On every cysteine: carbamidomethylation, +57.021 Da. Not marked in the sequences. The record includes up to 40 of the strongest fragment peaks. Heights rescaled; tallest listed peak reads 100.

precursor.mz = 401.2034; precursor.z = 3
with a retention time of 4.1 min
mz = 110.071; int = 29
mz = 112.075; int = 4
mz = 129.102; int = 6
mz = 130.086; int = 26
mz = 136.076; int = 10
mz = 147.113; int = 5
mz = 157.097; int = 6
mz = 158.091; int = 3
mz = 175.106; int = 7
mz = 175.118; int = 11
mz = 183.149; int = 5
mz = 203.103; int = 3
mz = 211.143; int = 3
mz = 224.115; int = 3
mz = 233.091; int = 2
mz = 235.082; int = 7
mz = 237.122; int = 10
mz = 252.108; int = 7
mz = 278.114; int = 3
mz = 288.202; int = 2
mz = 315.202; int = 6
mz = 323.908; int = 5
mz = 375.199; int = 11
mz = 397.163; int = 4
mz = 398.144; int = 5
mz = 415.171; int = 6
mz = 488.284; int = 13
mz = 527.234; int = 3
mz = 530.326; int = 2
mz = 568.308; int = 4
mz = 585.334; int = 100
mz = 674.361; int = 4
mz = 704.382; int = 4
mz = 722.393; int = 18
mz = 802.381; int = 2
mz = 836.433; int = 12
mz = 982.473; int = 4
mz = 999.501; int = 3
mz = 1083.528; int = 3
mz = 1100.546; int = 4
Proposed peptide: TTYNHPLAER (secure)
Chemical formula: C52H80N16O17; Precursor error: -0.3 ppm; Cleavages seen: 8 of 9; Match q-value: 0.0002; Neutral mass: 1200.588 Da
Assignments: y5 = 585.334, immonium H = 110.071, y6 = 722.393, y4 = 488.284, y7 = 836.433, y1 = 175.118, y3 = 375.199, immonium Y = 136.076, a2 = 175.106, internal-NH = 252.108, internal-YNH = 415.171, internal-PL-CO = 183.149, y6-H2O = 704.382, y5-NH3 = 568.308, y8-NH3 = 982.473, y9 = 1100.546, b2 = 203.103, internal-YN = 278.114, internal-NH-CO = 224.115, y8 = 999.501, internal-PL = 211.143, y1-NH3 = 158.091, y9-NH3 = 1083.528

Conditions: The sample was digested using trypsin. Acquired on Orbitrap Fusion Lumos.